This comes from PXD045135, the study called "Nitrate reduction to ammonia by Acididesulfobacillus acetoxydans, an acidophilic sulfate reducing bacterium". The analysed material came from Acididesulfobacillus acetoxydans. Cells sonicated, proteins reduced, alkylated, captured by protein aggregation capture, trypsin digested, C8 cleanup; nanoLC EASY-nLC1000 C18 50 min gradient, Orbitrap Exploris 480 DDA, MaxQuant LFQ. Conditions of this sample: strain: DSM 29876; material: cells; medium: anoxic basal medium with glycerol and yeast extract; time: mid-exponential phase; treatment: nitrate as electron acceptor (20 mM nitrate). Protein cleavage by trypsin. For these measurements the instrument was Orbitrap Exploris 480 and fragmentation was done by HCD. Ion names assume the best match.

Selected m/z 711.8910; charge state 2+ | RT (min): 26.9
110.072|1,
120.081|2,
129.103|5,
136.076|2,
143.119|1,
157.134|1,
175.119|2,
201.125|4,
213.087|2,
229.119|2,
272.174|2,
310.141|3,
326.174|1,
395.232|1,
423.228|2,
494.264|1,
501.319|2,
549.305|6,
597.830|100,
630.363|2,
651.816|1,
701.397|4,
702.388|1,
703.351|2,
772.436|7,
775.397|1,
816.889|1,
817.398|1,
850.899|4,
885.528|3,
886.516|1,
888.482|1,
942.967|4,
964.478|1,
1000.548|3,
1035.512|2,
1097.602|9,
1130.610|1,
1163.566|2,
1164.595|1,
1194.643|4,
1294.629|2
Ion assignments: {"597.830": "y_12(2+)", "1097.602": "y_11", "772.436": "y_8", "549.305": "y_11(2+)", "701.397": "y_7", "1194.643": "y_12", "201.125": "a_2", "310.141": "int(PPD)", "885.528": "y_9", "1000.548": "y_10", "630.363": "y_6", "175.119": "y_1", "229.119": "b_2", "213.087": "int(PD)", "423.228": "b_4", "501.319": "y_5", "494.264": "int(PPDIA)", "395.232": "a_4", "775.397": "b_8-18", "326.174": "b_3"}
Proposed sequence: EVPPDIAAEVGAVR (99%)
Mods: none | Calculated mass: 1421.7514 Da | Precursor error: +11.2 ppm | Backbone bonds with an ion: 9 of 13 | Source protein: Lactate utilization protein B (DEACI_1100, A0A8S0XVQ3) | Residues: 176-189 | Taxon: Acididesulfobacillus acetoxydans | Observed mass: 1421.767 Da